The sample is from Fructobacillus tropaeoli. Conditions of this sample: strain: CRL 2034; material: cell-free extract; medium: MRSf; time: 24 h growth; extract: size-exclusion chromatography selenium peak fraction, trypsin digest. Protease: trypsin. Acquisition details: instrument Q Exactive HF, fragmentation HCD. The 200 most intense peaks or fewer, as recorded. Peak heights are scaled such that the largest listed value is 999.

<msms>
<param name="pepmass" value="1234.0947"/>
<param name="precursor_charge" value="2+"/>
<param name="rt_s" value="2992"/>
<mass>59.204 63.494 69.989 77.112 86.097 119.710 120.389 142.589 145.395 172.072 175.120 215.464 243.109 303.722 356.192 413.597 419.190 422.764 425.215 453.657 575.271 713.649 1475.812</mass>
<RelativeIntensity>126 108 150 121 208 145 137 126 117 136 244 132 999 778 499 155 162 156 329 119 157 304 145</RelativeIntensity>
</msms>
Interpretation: NGALVSINQGQTTNYAIM(+15.99)GVEDR - 0.90
Modified residues: oxidation on M18; Matched intensity: 43%; Cleavages seen: 6 of 22; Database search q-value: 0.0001; Observed mass: 2466.175 Da; Order taken from the database: N1-G2, V5-M18, G19-V20, E21-D22
Fragment annotation: 175.12 -> y1+, 419.19 -> y3+, 575.27 -> y5+, 172.07 -> b2+, 243.11 -> b3+, 356.19 -> b4+, 86.10 -> immonium L/I